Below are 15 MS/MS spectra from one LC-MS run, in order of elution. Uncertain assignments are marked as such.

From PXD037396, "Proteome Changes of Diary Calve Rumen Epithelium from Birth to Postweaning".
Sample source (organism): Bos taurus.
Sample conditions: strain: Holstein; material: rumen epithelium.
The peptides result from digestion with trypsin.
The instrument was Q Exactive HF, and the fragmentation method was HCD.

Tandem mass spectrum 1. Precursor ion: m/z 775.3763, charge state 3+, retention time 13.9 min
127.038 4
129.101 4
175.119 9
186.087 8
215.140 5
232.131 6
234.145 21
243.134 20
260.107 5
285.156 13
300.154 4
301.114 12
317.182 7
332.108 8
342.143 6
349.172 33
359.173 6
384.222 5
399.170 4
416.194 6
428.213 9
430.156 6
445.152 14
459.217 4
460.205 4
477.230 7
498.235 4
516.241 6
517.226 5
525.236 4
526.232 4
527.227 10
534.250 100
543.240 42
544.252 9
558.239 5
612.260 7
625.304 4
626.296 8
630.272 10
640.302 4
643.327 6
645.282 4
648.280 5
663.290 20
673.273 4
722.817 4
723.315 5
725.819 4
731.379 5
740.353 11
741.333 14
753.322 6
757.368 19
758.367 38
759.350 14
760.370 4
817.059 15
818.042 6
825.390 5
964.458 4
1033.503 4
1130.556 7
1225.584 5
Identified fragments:
y12+: 1130.556
b7+: 640.302
b11+: 1033.503
y1-H2O+: 129.101
y8-NH3+: 757.368
b6-H2O+: 525.236
b6-NH3+: 526.232
y8-NH3+ isotope: 758.367
Rank 1: KGDQGGPPPQAC[+57.0215]PSTAGETPSGVK as its M+1 isotope
How sure: 50%

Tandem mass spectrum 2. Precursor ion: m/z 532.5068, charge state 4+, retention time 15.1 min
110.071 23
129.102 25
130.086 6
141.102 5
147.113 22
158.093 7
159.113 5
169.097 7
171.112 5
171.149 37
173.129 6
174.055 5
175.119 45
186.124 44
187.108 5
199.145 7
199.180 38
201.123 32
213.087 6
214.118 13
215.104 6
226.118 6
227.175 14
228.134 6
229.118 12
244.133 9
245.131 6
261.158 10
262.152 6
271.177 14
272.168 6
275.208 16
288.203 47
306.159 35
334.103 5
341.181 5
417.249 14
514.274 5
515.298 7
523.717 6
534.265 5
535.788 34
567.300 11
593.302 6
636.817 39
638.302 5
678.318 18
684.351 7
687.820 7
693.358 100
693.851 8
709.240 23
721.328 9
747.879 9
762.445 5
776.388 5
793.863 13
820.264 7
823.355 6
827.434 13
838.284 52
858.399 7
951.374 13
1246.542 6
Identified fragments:
y1+: 147.113
y2+: 275.208
y7+: 858.399
y10+: 1246.542
y11++: 687.820
y13++: 793.863
b2+: 199.145
y1-H2O+: 129.102
y1-NH3+: 130.086
y3-NH3++: 187.108
y4-H2O++: 244.133
a2+: 171.149
imm. H: 110.071
Rank 1: VVDLNPDKN[+0.9840]C[+57.0215]IHTDDDKK
How sure: 85%
Calculated monoisotopic mass: 2125.9950 Da | Matched intensity: 19% | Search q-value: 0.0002

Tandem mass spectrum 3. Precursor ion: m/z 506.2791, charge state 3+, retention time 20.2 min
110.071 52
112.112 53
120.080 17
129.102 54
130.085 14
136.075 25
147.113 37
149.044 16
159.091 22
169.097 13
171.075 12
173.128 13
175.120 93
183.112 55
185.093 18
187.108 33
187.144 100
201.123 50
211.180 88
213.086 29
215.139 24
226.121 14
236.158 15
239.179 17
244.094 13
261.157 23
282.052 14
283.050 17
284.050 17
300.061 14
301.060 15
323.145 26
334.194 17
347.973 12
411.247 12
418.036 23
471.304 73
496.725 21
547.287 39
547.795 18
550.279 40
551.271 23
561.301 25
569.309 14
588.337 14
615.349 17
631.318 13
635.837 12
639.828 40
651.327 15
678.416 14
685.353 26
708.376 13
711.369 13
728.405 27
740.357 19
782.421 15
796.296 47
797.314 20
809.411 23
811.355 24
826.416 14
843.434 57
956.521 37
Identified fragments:
y1+: 175.120
y4+: 471.304
y4++: 236.158
y6+: 728.405
y7+: 843.434
y8+: 956.521
y9++: 547.287
y11++: 639.828
b2+: 239.179
y6-NH3+: 711.369
y7-NH3+: 826.416
y11-NH3++: 631.318
a2+: 211.180
internal GQH: 323.145
imm. H: 110.071
Rank 1: [+26.0157]-VLGQHLDQEPAKR
How sure: 80%

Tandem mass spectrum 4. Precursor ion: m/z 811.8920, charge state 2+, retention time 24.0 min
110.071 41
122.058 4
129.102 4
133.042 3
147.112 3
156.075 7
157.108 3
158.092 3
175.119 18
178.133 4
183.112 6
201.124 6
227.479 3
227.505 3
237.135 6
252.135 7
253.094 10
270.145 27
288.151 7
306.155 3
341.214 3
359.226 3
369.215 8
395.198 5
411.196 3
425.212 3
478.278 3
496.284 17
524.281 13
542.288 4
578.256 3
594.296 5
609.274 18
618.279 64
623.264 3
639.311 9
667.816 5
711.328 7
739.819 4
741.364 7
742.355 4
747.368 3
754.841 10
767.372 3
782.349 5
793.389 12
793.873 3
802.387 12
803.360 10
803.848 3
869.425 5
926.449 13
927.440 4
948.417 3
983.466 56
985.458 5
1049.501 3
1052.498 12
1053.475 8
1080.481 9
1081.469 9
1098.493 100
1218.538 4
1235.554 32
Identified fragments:
y1+: 175.119
y3+: 395.198
y6+: 594.296
y7+: 741.364
y9+: 869.425
y10+: 926.449
y11+: 983.466
y12+: 1098.493
y13+: 1235.554
y13++: 618.279
y14++: 667.816
y15++: 711.328
y16++: 754.841
b2+: 201.124
b3+: 288.151
b5+: 524.281
b6+: 639.311
y1-H2O+: 157.108
y1-NH3+: 158.092
y12-NH3+: 1081.469
y13-NH3+: 1218.538
b2-H2O+: 183.112
b3-H2O+: 270.145
b4-H2O+: 369.215
a5+: 496.284
parent-H2O++: 802.387
internal VH: 237.135
internal HN[+0.9840]: 253.094
internal SSVH: 411.196
imm. H: 110.071
Rank 1: LSSVHN[+0.9840]GGGAFGAAGYR as its M+1 isotope
How sure: 90%
Calculated monoisotopic mass: 1620.7645 Da | Matched intensity: 75% | Protein's organism: Bos taurus

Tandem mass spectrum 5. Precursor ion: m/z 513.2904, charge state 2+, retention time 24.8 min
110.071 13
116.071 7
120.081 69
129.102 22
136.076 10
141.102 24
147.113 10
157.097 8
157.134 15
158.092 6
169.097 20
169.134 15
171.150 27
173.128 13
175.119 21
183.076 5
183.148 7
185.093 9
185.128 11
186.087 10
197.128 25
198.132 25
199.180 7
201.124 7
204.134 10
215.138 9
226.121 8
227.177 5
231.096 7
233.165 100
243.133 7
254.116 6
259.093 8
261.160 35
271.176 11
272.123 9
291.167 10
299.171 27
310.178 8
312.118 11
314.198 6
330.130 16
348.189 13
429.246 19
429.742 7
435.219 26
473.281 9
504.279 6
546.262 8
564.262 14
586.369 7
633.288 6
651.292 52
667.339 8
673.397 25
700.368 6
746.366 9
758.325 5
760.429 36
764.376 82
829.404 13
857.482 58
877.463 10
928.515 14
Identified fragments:
y1+: 175.119
y4+: 473.281
y5+: 586.369
y6+: 673.397
y7+: 760.429
y8+: 857.482
y8++: 429.246
y9+: 928.515
b2+: 169.097
y1-NH3+: 158.092
a2+: 141.102
parent-H2O++: 504.279
internal PSS: 272.123
internal LQG: 299.171
Rank 1: PAPSSLLQGR
How sure: 99%
Calculated monoisotopic mass: 1024.5665 Da | Matched intensity: 25% | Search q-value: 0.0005 | Protein's organism: Bos taurus

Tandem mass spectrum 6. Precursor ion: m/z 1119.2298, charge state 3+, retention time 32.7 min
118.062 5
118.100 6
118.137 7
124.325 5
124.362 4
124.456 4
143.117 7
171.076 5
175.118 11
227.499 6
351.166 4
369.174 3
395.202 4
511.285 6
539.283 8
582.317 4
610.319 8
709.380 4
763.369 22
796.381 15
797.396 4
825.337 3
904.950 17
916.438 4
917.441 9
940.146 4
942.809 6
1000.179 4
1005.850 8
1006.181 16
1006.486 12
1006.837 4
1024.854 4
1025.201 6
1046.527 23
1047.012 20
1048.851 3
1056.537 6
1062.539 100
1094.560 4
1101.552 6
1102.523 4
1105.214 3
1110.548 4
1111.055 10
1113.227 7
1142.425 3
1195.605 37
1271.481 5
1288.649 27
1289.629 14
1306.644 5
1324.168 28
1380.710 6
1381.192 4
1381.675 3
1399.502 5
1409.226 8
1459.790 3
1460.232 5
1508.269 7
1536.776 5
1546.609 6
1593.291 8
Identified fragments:
y1+: 175.118
y16++: 763.369
y19++: 904.950
y22++: 1046.527
y25++: 1195.605
y27++: 1288.649
y28++: 1324.168
y29++: 1380.710
y30++: 1409.226
y32++: 1508.269
y33++: 1536.776
y33+++: 1024.854
y34++: 1593.291
y34+++: 1062.539
b6+: 539.283
b8+: 709.380
y23-H2O++: 1101.552
a2+: 143.117
a6+: 511.285
parent-H2O+++: 1113.227
Rank 1: GLP[+15.9949]GPTGLAGEP[+15.9949]GKP[+15.9949]GIP[+15.9949]GLP[+15.9949]GPAGSVGEAGRP[+15.9949]GER
How sure: 35%

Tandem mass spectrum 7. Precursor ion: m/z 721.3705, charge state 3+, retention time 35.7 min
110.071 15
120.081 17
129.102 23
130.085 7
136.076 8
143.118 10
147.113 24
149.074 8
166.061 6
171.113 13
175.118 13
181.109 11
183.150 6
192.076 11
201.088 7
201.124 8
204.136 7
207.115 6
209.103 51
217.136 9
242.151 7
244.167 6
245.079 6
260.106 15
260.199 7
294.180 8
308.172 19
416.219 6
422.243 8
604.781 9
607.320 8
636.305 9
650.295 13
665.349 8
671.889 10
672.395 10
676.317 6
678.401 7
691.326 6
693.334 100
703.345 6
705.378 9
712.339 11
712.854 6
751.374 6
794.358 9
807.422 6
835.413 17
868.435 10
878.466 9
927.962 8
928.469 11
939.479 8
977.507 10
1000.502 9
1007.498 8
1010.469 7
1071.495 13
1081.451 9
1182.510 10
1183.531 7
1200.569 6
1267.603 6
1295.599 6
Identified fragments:
y1+: 147.113
y2+: 294.180
y4+: 422.243
y14++: 751.374
y16++: 835.413
y19++: 977.507
b2+: 209.103
b3+: 308.172
y1-H2O+: 129.102
y1-NH3+: 130.085
a2+: 181.109
imm. H: 110.071
imm. F: 120.081
Rank 1: AHVGKPAPEFQATAVVDGAFK with a sodium ion in place of a proton (+21.982 Da) (unlocalised)
How sure: 40%

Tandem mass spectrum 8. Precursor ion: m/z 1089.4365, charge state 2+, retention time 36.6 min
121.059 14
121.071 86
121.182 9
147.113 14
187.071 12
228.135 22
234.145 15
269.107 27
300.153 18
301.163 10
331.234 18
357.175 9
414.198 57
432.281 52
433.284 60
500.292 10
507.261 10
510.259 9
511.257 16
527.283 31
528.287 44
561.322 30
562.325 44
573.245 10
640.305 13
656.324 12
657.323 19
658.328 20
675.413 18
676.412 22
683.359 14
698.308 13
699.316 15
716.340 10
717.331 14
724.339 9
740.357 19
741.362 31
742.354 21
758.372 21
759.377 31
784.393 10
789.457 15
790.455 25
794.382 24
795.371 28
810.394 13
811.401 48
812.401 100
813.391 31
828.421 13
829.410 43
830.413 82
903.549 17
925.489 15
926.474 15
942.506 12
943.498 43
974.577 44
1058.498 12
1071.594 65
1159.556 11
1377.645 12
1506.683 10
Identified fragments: none made
Rank 1: unknown

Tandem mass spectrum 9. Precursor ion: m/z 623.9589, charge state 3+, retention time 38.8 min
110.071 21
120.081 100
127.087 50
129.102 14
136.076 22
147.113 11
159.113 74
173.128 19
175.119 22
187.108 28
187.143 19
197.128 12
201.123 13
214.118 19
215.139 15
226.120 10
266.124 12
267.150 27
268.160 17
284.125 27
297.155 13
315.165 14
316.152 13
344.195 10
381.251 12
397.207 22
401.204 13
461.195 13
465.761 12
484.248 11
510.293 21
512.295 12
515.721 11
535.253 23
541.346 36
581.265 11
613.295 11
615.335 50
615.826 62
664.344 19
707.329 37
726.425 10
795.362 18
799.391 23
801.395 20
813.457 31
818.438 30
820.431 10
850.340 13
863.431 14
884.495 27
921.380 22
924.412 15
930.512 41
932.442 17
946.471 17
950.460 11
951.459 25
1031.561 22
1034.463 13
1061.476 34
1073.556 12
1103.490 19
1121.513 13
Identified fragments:
y4+: 484.248
y5+: 613.295
y7+: 799.391
y8+: 946.471
b5+: 535.253
b7+: 795.362
b8+: 924.412
y2-H2O+: 201.123
b2-H2O+: 226.120
b4-NH3+: 461.195
internal SVE: 316.152
imm. H: 110.071
imm. F: 120.081
imm. Y: 136.076
Rank 1: DKYAGPYEFSVEHQSL
How sure: 90%
Calculated monoisotopic mass: 1868.8581 Da | Matched intensity: 22% | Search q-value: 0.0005 | Protein's organism: Bos taurus | Termini: one end was not made by the enzyme

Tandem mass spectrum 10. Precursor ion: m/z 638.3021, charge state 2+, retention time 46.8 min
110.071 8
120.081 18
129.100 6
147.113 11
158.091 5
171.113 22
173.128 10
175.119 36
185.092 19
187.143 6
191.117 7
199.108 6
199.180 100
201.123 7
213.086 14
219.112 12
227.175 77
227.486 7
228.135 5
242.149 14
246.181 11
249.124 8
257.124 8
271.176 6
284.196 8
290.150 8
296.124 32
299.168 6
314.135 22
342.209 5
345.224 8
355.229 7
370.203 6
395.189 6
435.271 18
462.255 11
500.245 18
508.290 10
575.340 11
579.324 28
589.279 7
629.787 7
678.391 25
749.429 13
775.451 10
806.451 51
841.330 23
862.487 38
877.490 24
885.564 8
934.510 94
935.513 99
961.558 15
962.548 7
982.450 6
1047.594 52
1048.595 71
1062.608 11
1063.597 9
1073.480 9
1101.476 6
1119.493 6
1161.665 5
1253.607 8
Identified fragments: none made
Rank 1: no reliable match

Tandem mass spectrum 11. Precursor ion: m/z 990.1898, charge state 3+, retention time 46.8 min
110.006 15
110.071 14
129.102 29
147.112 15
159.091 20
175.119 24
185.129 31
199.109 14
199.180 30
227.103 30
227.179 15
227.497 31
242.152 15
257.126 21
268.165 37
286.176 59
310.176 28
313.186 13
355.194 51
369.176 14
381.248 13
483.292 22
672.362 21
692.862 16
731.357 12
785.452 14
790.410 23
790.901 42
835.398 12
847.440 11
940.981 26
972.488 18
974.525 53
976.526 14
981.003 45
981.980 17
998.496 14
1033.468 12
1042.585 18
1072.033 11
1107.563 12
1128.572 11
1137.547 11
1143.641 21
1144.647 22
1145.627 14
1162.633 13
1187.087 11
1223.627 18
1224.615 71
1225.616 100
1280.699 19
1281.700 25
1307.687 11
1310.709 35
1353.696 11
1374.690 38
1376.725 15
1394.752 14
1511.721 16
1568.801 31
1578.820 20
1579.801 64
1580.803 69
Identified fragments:
y1+: 147.112
y8+: 974.525
y10+: 1162.633
y12+: 1374.690
y20++: 1137.547
y21++: 1187.087
b2+: 227.179
b4+: 483.292
b22++: 1224.615
y1-H2O+: 129.102
a2+: 199.180
Rank 1: IIQQIVIQN[+0.9840]DKGQDPDSTPLENFNIK
How sure: 55%
Alternatives: IIQQIVIQ[+0.9840]NDKGQDPDSTPLENFNIK (15%); IIQQIVIQNDKGQ[+0.9840]DPDSTPLENFNIK (10%); IIQQIVIQNDKGQDPDSTPLENFNIK as its M+1 isotope (5%)
Protein's organism: Bos taurus

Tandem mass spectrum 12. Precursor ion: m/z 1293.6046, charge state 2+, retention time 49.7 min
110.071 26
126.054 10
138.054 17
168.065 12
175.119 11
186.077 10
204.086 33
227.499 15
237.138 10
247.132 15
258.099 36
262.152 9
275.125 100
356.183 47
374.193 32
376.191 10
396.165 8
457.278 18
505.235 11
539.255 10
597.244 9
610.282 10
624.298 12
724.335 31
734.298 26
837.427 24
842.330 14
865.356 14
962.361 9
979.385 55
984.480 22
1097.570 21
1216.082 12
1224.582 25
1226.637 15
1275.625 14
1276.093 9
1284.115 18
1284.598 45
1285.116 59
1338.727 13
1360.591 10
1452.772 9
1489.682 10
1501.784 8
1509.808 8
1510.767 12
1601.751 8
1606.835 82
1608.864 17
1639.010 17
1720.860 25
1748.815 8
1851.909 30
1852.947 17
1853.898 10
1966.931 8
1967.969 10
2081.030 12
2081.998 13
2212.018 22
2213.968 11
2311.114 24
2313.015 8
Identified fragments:
y1+: 175.119
y2+: 262.152
y3+: 376.191
y4+: 539.255
y6+: 724.335
y7+: 837.427
y8+: 984.480
y9+: 1097.570
y11+: 1338.727
y12+: 1452.772
y13+: 1509.808
y14+: 1606.835
y15+: 1720.860
y16+: 1851.909
y17+: 1966.931
y19+: 2212.018
y20+: 2311.114
y21++: 1224.582
b2+: 275.125
b3+: 374.193
b4+: 505.235
b6+: 734.298
b7+: 865.356
b8+: 979.385
b12+: 1360.591
b14+: 1601.751
b15+: 1748.815
y21-NH3++: 1216.082
b3-H2O+: 356.183
b8-NH3+: 962.361
a2+: 247.132
parent-H2O++: 1284.115
parent-NH3++: 1284.598
imm. H: 110.071
Rank 1: HHVMNDMNPGNLQLFINAYNSR as its M+1 isotope
How sure: 99%
Calculated monoisotopic mass: 2584.2063 Da | Matched intensity: 64% | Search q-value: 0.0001 | Protein's organism: Bos taurus

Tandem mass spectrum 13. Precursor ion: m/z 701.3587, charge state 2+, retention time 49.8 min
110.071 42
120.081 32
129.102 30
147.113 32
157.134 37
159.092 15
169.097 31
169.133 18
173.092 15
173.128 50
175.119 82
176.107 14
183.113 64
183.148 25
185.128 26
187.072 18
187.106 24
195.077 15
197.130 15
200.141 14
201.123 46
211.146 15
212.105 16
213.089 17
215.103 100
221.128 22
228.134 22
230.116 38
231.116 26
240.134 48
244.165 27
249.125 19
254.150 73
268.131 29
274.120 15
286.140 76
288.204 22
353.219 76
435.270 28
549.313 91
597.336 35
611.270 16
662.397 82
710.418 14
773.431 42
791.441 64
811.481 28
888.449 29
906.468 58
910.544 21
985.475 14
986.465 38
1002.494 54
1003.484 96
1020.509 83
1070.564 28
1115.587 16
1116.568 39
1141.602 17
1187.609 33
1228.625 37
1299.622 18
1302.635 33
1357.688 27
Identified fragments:
y1+: 175.119
y2+: 288.204
y3+: 435.270
y4+: 549.313
y5+: 662.397
y6+: 791.441
y7+: 906.468
y8+: 1003.484
y9+: 1116.568
y10+: 1187.609
y11+: 1302.635
b2+: 215.103
b3+: 286.140
b6+: 611.270
y6-H2O+: 773.431
y7-H2O+: 888.449
y8-H2O+: 985.475
y8-NH3+: 986.465
b3-H2O+: 268.131
a2+: 187.106
internal AL-CO: 157.134
internal AL: 185.128
internal DA: 187.072
internal IN-CO: 200.141
internal IN: 228.134
imm. F: 120.081
Rank 1: VDALN[-17.0265]DEINFLR
How sure: 75%

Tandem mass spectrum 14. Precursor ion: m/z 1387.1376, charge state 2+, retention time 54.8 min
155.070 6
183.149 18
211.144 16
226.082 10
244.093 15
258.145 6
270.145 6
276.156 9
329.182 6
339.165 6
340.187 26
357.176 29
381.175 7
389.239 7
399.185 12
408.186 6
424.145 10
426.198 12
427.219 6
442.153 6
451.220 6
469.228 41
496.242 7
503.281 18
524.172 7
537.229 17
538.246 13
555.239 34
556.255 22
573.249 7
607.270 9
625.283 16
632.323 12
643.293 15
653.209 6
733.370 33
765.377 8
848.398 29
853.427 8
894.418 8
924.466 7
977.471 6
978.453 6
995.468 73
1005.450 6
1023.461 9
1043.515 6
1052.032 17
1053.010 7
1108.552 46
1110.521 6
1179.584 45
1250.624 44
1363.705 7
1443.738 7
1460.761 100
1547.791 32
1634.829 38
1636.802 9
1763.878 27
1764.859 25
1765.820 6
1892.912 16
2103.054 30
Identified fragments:
y2+: 276.156
y3+: 389.239
y4+: 503.281
y5+: 632.323
y6+: 733.370
y7+: 848.398
y8+: 995.468
y9+: 1108.552
y10+: 1179.584
y11+: 1250.624
y12+: 1363.705
y13+: 1460.761
y14+: 1547.791
y15+: 1634.829
y16+: 1763.878
y17+: 1892.912
y19+: 2103.054
y19++: 1052.032
y2-H2O+: 258.145
y13-NH3+: 1443.738
y19-NH3++: 1043.515
b3-H3PO4+: 244.093
b4-H3PO4+: 357.176
b5-H2O+: 524.172
b6-H3PO4+: 573.249
b6-H2O+: 653.209
internal PL-CO: 183.149
internal PL: 211.144
internal EPL: 340.187
internal LSEP: 427.219
internal EPLE: 469.228
internal PLEESS: 643.293
Rank 1: SSS[+79.9663]LSEPLEESSPIAAIFDTENLEK
How sure: 40%
Alternatives: SSSLS[+79.9663]EPLEESSPIAAIFDTENLEK (25%); SS[+79.9663]SLSEPLEESSPIAAIFDTENLEK (20%); S[+79.9663]SSLSEPLEESSPIAAIFDTENLEK (10%)
The doubt is over which residue is modified.
Protein's organism: Bos taurus

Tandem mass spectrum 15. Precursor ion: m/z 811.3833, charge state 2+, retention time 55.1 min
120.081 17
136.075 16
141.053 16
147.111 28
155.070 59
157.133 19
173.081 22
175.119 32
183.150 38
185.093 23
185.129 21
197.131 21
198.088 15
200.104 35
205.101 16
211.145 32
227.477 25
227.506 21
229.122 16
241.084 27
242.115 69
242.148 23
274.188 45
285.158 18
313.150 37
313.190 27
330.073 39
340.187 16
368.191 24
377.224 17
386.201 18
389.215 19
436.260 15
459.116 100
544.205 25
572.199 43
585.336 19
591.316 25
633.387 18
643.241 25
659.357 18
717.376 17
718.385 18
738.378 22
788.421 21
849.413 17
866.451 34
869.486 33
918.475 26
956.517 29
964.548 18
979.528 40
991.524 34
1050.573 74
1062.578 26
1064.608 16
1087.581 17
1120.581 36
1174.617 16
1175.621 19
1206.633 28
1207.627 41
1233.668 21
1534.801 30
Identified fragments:
y1+: 147.111
y3+: 377.224
y5+: 591.316
y6+: 738.378
y7+: 866.451
y8+: 979.528
y9+: 1050.573
b3+: 330.073
b4+: 459.116
b5+: 572.199
b6+: 643.241
y7-NH3+: 849.413
a5+: 544.205
internal LQF: 389.215
imm. F: 120.081
Rank 1: C[+39.9949]GEEIALQFVDMVK
How sure: 70%